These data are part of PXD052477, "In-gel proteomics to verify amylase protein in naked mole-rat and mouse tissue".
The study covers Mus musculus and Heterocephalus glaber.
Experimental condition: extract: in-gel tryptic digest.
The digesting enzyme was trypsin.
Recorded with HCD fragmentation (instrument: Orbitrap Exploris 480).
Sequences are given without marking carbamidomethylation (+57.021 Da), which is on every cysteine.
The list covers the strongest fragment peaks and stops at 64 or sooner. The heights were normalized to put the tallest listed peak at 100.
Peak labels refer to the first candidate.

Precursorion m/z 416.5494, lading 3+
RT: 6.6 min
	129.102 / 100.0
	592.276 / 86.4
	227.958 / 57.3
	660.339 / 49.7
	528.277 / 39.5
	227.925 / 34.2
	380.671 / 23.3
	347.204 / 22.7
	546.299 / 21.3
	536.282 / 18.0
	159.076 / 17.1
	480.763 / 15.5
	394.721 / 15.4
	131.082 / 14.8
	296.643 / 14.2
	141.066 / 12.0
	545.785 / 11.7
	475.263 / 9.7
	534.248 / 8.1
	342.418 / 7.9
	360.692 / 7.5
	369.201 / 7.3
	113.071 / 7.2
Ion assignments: 660.339 y6, 347.204 y3, 546.299 y5, 536.282 y10-18^2, 159.076 b2, 480.763 y9^2, 394.721 y7^2, 131.082 a2, 141.066 b2-18, 475.263 y4
Ranking: {"GTEATKNAQATR": "firm"}
Molecular formula: C49H86N18O20 | Calculated monoisotopic mass: 1246.6266 Da | Precursor error: -0.2 ppm | Share of listed intensity explained: 33% | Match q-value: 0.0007 | Stretches of unproven order: G1-T2, A4-T5, A10-R12